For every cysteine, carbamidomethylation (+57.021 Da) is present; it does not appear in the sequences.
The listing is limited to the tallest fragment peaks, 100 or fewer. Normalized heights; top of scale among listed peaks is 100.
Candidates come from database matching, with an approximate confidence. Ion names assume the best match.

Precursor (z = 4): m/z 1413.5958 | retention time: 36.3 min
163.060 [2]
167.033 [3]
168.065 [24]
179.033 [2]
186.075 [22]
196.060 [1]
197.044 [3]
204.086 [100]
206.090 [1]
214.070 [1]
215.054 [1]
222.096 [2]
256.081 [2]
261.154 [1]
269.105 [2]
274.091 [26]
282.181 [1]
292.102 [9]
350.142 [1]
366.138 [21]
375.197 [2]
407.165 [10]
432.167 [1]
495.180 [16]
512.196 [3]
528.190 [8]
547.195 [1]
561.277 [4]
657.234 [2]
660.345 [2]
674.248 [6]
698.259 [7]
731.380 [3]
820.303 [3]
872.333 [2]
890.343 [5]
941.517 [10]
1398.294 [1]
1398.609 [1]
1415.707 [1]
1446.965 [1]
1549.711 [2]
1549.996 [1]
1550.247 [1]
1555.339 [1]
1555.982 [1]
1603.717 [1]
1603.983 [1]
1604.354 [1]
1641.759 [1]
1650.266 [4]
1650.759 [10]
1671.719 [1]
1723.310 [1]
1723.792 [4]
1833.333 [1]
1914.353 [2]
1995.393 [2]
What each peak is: no ion series assigned
Peptide: unknown

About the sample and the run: Proteins were proteolysed with trypsin. Peptides were fragmented with HCD.